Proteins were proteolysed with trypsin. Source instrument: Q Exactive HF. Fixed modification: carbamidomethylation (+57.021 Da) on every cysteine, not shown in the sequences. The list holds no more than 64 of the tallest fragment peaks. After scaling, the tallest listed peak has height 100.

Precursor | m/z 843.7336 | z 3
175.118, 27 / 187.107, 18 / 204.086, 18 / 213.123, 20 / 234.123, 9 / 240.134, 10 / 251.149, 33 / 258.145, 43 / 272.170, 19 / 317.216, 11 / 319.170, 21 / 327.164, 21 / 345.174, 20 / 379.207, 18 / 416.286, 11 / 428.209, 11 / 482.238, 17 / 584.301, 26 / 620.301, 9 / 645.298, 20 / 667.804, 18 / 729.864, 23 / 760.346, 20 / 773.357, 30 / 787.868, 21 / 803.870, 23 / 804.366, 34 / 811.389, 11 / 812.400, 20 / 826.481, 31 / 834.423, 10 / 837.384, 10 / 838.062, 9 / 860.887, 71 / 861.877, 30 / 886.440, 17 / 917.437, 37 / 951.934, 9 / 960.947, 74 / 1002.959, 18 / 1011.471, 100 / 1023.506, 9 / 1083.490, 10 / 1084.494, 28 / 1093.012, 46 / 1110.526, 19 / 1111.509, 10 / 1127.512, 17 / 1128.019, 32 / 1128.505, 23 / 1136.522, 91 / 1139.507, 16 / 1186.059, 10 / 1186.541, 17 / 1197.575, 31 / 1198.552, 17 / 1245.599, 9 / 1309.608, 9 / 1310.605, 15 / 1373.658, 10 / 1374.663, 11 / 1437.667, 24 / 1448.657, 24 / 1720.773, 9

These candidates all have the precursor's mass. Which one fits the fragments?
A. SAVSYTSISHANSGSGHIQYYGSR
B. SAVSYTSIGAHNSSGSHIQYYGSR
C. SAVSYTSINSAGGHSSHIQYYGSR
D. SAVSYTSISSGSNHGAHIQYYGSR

Option C: SAVSYTSINSAGGHSSHIQYYGSR.

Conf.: 0.99
Interpreted peaks:
175.118: y1
187.107: internal-VS
240.134: b3-H2O
251.149: internal-HI
258.145: b3
319.170: y3
327.164: b4-H2O
345.174: b4
379.207: internal-HIQ
482.238: y4
645.298: y5
667.804: y11^2+
760.346: y14^2+
773.357: y6
803.870: y15^2+
804.366: y15^2+ 13C
838.062: prec-NH3^3+
860.887: y16^2+
886.440: y7
917.437: y17^2+
951.934: y18-H2O^2+
960.947: y18^2+
1002.959: y19-NH3^2+
1011.471: y19^2+
1023.506: y8
1084.494: y20-NH3^2+
1093.012: y20^2+
1110.526: y9
1127.512: y21-H2O^2+
1128.019: y21-NH3^2+
1136.522: y21^2+
1186.059: y22^2+
1197.575: y10
1373.658: y12-H2O
1374.663: y12-H2O 13C
1448.657: y13
1720.773: y16